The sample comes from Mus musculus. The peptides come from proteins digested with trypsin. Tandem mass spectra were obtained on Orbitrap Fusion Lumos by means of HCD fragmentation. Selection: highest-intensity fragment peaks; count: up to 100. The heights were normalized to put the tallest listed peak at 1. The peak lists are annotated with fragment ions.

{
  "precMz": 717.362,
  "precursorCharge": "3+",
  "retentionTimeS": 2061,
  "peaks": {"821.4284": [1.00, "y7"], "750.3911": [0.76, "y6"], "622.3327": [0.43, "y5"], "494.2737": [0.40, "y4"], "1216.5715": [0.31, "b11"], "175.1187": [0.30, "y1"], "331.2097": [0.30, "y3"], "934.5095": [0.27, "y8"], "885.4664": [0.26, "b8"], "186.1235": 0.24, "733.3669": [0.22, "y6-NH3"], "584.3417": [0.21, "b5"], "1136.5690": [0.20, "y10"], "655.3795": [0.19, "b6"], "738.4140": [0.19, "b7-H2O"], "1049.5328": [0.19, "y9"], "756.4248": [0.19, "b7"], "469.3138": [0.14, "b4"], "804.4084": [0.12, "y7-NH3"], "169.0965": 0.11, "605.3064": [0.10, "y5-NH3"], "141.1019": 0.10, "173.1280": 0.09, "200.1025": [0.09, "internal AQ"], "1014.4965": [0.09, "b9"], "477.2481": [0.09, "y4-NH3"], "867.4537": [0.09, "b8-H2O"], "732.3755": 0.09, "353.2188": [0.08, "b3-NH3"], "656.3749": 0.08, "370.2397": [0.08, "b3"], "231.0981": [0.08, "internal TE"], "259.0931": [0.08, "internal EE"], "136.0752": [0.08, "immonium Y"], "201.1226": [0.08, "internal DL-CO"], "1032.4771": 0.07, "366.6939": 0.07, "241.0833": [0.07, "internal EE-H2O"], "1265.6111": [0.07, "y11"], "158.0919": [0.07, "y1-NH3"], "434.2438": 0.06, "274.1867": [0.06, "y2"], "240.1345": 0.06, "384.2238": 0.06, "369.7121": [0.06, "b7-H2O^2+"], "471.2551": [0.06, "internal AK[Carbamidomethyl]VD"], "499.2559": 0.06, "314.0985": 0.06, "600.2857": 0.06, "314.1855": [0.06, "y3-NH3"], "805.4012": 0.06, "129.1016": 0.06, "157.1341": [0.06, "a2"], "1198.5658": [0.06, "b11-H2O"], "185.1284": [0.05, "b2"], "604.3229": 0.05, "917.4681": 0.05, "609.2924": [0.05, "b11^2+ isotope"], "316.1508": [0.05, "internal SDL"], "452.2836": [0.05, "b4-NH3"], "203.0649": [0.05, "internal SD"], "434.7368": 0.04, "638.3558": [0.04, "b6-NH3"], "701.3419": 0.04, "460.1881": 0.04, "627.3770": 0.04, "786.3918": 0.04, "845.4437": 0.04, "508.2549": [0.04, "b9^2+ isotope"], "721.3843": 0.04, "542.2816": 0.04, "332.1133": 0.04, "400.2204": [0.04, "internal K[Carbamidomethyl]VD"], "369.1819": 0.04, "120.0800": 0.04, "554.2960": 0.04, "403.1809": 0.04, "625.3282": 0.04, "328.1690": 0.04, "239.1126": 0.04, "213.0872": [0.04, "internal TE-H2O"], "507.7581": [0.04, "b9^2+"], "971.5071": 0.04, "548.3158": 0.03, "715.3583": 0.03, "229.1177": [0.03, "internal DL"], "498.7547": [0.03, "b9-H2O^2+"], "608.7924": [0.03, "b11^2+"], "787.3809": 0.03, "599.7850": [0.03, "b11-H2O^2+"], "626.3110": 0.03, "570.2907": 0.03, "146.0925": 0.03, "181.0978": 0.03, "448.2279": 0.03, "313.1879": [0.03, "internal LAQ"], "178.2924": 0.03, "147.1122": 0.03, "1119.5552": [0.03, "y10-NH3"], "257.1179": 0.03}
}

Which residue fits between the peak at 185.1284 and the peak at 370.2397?
The difference is 185.1113, which corresponds to lysine (K) with carbamidomethylation, residue mass 185.1164.

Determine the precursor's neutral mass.
Take the m/z, subtract 1.00728, multiply what remains by 3, and you get 2149.064 Da.

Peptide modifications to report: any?
Yes. Reportable: carbamidomethylation on K3.

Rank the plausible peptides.
LAK[Carbamidomethyl]VDATEESDLAQQYGVR [strong, 85%]

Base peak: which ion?
m/z 821.4284: y7, the last 7 residues (AQQYGVR), charge 1+.

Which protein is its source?
Protein disulfide-isomerase (P4hb, P09103), residues 81 to 99.